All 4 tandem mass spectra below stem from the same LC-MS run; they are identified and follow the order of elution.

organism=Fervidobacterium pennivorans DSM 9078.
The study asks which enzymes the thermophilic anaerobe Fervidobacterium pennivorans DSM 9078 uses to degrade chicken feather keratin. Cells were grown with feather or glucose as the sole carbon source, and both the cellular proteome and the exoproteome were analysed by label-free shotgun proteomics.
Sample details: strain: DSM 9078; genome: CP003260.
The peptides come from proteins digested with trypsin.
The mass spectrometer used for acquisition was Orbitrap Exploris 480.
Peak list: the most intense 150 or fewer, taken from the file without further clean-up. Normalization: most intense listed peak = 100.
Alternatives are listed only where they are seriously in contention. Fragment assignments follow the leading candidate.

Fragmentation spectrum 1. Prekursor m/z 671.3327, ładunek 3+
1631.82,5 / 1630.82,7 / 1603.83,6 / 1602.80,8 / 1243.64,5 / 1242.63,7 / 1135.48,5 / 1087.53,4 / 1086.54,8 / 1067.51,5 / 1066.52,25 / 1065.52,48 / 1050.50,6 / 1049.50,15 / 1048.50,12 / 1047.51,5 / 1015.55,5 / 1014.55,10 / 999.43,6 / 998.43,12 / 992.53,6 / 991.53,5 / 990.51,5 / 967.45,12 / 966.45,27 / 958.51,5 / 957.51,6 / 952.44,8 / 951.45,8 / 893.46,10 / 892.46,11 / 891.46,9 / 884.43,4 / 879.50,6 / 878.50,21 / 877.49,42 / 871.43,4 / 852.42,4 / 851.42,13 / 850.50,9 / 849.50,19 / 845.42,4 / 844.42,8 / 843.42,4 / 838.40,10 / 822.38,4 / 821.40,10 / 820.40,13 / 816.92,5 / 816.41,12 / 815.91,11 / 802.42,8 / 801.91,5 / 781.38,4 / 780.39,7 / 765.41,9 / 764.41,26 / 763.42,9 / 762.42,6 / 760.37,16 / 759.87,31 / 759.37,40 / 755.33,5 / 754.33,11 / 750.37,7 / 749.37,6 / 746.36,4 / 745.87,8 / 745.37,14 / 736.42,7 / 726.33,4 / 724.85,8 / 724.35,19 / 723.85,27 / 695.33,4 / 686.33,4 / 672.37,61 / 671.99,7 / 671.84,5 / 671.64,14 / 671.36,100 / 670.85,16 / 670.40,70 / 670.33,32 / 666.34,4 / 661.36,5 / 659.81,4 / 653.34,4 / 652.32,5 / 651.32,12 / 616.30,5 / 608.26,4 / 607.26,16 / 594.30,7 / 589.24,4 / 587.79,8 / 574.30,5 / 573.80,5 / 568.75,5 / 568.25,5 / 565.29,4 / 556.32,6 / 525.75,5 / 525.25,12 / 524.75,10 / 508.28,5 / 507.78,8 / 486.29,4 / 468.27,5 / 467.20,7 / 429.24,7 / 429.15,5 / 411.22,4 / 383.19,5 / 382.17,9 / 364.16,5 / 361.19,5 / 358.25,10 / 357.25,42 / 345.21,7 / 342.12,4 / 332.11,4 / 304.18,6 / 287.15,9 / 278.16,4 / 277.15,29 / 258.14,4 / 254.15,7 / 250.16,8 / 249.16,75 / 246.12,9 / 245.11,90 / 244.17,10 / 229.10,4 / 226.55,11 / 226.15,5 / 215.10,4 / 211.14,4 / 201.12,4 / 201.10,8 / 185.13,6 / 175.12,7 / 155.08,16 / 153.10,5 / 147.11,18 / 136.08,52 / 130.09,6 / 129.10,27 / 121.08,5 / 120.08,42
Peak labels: 245.11: y(2) | 382.17: y(3) | 781.38: y(8) | 838.40: y(9) | 998.43: y(10) | 1135.48: y(11) | 568.25: y(11)²⁺ | 304.18: b(2) | 651.32: b(5) | 764.41: b(6) | 877.49: b(7) | 1014.55: b(8) | 507.78: b(8)²⁺ | 587.79: b(9)²⁺ | 616.30: b(10)²⁺ | 659.81: b(11)²⁺ | 695.33: b(12)²⁺ | 723.85: b(13)²⁺ | 759.37: b(14)²⁺ | 1630.82: b(15) | 815.91: b(15)²⁺ | 884.43: b(16)²⁺ | 364.16: y(3)-H2O | 820.40: y(9)-H2O | 287.15: b(2)-NH3 | 686.33: b(12)-H2O²⁺ | 750.37: b(14)-H2O²⁺ | 849.50: a(7) | 120.08: imm(F) | 136.08: imm(Y) | 121.08: imm(F)+i | 246.12: y(2)+i | 508.28: b(8)²⁺+i | 568.75: y(11)²⁺+i | 724.35: b(13)²⁺+i | 724.85: b(13)²⁺+2i | 759.87: b(14)²⁺+i | 760.37: b(14)²⁺+2i | 765.41: b(6)+i | 816.41: b(15)²⁺+i | 816.92: b(15)²⁺+2i | 821.40: y(9)-H2O+i | 850.50: a(7)+i | 878.50: b(7)+i | 879.50: b(7)+2i | 999.43: y(10)+i | 1015.55: b(8)+i | 1631.82: b(15)+i
Peptide call: FRPSYIIHC(cam)GSAGAIHPE
Assignment confidence: 0.99
Measured neutral mass: 2010.976 Da
Order taken from the database: F1-R2, P3-Y5, P17-E18

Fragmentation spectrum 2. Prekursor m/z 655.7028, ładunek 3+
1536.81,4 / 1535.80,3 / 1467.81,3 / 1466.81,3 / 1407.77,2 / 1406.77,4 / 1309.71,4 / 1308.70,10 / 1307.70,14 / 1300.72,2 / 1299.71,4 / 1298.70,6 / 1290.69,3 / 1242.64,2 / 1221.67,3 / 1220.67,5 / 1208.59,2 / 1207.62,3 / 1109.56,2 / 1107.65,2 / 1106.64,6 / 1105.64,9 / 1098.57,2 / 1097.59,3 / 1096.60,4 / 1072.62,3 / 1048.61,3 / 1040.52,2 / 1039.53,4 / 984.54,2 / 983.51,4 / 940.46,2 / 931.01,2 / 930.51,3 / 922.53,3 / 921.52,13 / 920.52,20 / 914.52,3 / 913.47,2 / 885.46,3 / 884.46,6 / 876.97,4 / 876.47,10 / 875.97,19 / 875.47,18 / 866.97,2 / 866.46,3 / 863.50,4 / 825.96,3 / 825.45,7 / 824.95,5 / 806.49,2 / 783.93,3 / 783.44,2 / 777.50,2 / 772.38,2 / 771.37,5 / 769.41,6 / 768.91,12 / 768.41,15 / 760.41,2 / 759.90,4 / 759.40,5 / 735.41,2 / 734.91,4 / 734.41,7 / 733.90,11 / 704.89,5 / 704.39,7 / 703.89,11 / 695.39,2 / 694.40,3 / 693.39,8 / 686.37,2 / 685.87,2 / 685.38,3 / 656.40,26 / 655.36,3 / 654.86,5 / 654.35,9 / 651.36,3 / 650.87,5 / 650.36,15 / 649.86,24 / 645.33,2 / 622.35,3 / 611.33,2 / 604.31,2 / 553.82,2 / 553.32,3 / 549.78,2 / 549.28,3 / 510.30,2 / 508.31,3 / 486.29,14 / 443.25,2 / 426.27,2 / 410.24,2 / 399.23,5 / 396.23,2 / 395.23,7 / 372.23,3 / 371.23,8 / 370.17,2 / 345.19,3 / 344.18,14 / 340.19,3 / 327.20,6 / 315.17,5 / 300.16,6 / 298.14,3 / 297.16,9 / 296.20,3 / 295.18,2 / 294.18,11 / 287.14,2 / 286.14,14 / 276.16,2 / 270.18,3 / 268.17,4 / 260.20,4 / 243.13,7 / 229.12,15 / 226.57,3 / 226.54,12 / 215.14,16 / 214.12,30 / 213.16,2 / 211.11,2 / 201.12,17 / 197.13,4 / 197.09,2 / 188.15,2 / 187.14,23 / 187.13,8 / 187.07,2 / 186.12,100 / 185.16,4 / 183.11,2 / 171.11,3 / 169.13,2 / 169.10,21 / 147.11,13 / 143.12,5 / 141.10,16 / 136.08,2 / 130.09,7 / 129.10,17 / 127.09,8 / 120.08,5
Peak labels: 147.11: y(1) | 260.20: y(2) | 1072.62: y(10) | 1298.70: y(12) | 649.86: y(12)²⁺ | 685.38: y(13)²⁺ | 1466.81: y(14) | 733.90: y(14)²⁺ | 783.44: y(15)²⁺ | 229.12: b(2) | 286.14: b(3) | 399.23: b(4) | 129.10: y(1)-H2O | 130.09: y(1)-NH3 | 211.11: b(2)-H2O | 201.12: a(2) | 371.23: a(4) | 136.08: imm(Y) | 287.14: b(3)+i | 372.23: a(4)+i | 650.36: y(12)²⁺+i | 685.87: y(13)²⁺+i | 686.37: y(13)²⁺+2i | 734.41: y(14)²⁺+i | 734.91: y(14)²⁺+2i | 735.41: y(14)²⁺+3i | 783.93: y(15)²⁺+i | 1299.71: y(12)+i | 1300.72: y(12)+2i | 1467.81: y(14)+i
Peptide call: VEGIVPAPESAHAIAYVIK with an M+1 precursor
Assignment confidence: 0.99
Measured neutral mass: 1964.087 Da (M+1 peak)
Order taken from the database: V1-E2, P8-E9, S10-V17

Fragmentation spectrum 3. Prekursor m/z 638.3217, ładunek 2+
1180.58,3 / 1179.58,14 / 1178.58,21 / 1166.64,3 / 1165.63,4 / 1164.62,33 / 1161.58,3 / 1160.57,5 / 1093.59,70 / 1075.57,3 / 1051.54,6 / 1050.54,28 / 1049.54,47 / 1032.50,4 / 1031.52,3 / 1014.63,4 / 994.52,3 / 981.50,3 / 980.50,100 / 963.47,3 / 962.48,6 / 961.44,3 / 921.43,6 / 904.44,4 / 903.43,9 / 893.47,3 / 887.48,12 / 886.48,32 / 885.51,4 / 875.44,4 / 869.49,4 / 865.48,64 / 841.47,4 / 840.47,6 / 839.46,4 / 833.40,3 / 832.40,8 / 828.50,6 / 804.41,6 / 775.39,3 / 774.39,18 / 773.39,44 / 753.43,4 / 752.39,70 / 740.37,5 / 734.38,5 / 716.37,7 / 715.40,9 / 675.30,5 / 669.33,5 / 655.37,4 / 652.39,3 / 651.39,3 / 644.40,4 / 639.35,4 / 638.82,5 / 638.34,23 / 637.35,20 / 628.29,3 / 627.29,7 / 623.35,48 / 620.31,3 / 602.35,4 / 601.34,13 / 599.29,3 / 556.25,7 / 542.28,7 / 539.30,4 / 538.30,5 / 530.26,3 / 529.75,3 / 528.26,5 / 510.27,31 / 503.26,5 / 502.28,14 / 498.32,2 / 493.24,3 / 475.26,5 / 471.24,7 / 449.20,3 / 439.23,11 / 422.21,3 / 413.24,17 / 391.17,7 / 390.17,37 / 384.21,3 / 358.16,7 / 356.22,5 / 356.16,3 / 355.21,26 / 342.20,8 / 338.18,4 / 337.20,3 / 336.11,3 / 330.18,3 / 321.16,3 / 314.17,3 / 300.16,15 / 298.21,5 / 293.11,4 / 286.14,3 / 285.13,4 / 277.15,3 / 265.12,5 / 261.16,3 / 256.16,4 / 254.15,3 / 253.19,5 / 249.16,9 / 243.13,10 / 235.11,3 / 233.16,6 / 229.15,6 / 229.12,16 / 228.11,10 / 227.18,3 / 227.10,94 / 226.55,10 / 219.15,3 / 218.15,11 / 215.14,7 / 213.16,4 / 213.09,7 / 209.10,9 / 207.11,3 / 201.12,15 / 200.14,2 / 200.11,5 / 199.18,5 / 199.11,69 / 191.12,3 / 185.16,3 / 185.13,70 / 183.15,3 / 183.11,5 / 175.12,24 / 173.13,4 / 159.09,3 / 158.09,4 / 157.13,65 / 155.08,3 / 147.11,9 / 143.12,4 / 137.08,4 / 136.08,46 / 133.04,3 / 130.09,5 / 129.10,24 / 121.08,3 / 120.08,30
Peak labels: 147.11: y(1) | 218.15: y(2) | 355.21: y(3) | 502.28: y(4) | 601.34: y(5) | 716.37: y(6) | 773.39: y(7) | 886.48: y(8) | 1049.54: y(9) | 1178.58: y(10) | 227.10: b(2) | 390.17: b(3) | 675.30: b(6) | 921.43: b(8) | 529.75: b(9)²⁺ | 129.10: y(1)-H2O | 130.09: y(1)-NH3 | 200.14: y(2)-H2O | 201.12: y(2)-NH3 | 337.20: y(3)-H2O | 338.18: y(3)-NH3 | 1031.52: y(9)-H2O | 1160.57: y(10)-H2O | 199.11: a(2) | 286.14: internal-LGD | 449.20: internal-YLGD | 120.08: imm(F) | 136.08: imm(Y) | 121.08: imm(F)+i | 137.08: imm(Y)+i | 200.11: a(2)+i | 228.11: b(2)+i | 391.17: b(3)+i | 530.26: b(9)²⁺+i | 602.35: y(5)+i | 774.39: y(7)+i | 775.39: y(7)+2i | 887.48: y(8)+i | 1050.54: y(9)+i | 1161.58: y(10)-H2O+i | 1179.58: y(10)+i | 1180.58: y(10)+2i
Peptide call: PEYLGDVFHAK
Assignment confidence: 0.99
Measured neutral mass: 1274.629 Da
Order taken from the database: none

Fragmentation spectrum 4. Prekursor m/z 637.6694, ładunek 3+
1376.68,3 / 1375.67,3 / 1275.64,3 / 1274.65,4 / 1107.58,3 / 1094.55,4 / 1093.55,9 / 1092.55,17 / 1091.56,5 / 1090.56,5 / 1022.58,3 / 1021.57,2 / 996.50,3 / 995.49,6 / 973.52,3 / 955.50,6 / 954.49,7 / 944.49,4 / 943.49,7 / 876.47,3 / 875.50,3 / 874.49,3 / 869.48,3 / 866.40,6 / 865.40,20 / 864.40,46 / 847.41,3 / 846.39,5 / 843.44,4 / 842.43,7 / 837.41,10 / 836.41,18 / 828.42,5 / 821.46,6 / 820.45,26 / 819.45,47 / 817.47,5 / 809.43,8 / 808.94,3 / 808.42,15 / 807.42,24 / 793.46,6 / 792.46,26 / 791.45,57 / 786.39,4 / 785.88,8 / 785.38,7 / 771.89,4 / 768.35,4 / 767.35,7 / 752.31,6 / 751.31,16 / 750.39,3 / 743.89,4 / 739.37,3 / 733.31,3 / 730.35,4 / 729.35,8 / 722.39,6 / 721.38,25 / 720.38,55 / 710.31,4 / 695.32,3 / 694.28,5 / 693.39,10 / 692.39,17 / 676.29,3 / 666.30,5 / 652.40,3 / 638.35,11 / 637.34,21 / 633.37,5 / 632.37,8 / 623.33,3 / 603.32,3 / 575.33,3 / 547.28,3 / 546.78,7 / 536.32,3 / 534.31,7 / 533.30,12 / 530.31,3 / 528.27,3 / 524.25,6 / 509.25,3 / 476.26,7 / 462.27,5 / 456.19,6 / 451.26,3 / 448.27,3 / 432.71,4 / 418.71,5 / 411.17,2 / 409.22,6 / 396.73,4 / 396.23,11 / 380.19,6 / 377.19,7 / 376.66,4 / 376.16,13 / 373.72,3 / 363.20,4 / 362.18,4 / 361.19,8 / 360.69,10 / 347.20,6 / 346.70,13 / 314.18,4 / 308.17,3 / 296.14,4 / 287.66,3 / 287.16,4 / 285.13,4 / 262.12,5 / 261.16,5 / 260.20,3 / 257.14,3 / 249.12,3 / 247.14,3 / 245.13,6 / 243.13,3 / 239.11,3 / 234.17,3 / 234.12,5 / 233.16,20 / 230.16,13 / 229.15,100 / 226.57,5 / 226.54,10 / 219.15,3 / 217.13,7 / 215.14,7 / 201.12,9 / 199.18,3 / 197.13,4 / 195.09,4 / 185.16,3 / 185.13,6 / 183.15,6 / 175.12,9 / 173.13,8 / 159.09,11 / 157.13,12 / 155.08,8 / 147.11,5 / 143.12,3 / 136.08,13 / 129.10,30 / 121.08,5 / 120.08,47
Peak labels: 229.15: y(2) | 536.32: y(5) | 995.49: y(9) | 1092.55: y(10) | 546.78: y(10)²⁺ | 377.19: b(3) | 476.26: b(4) | 287.16: b(5)²⁺ | 720.38: b(6) | 360.69: b(6)²⁺ | 819.45: b(7) | 973.52: b(9) | 1375.67: b(12) | 785.38: b(14)²⁺ | 448.27: a(4) | 692.39: a(6) | 791.45: a(7) | 296.14: internal-THG | 308.17: internal-HGL | 409.22: internal-THGL | 456.19: internal-PGWD | 120.08: imm(F) | 136.08: imm(Y) | 159.09: imm(W) | 121.08: imm(F)+i | 230.16: y(2)+i | 287.66: b(5)²⁺+i | 547.28: y(10)²⁺+i | 693.39: a(6)+i | 721.38: b(6)+i | 722.39: b(6)+2i | 785.88: b(14)²⁺+i | 786.39: b(14)²⁺+2i | 792.46: a(7)+i | 793.46: a(7)+2i | 820.45: b(7)+i | 821.46: b(7)+2i | 996.50: y(9)+i | 1093.55: y(10)+i | 1094.55: y(10)+2i | 1376.68: b(12)+i
Peptide call: GYRVPFVPGWDTHGLPI
Assignment confidence: 0.99
Measured neutral mass: 1909.986 Da
Order taken from the database: G1-R3, W10-T12, H13-G14, P16-I17